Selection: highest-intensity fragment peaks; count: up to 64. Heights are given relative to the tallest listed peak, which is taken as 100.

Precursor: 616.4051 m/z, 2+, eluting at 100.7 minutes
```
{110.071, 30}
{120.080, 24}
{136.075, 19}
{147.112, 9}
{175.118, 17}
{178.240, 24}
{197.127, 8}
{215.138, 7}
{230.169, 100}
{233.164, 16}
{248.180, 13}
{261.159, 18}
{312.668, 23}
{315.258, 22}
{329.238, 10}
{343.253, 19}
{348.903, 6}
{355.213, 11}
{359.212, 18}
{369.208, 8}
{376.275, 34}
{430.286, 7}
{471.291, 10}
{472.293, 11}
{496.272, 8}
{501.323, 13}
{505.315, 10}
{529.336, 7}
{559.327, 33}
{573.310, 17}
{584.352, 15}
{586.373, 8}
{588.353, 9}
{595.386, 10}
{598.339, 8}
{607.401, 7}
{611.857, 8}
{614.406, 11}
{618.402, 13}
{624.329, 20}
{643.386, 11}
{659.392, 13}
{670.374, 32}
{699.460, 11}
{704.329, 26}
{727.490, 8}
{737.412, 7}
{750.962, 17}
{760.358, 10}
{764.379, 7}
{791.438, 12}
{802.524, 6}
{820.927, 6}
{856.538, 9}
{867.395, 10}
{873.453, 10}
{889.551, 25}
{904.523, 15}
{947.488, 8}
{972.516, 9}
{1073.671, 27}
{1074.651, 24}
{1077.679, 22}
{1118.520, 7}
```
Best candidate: (tmt)-ISAIIEK(tmt)
Posterior probability: 70%
Lower-ranked matches: (tmt)-ISAILEK(tmt) (confidence 10%); (tmt)-LSALLEK(tmt) (confidence 10%); (tmt)-ISALLEK(tmt) (confidence 10%)
Labelled peaks under the best match:
ion	m/z
whole tag	230.17
y1+	376.28
y6+	889.55
a1+	315.26
b1+	343.25
y3+	618.40
b3+	501.32
b4+	614.41
y2+	505.32
b6+	856.54
b5+	727.49
precursor-H2O++	607.40
b2+	430.29
y5+	802.52

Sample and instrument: Organism(s): Felis catus. Protease for the digest: trypsin. MS/MS acquired on Orbitrap Fusion Lumos.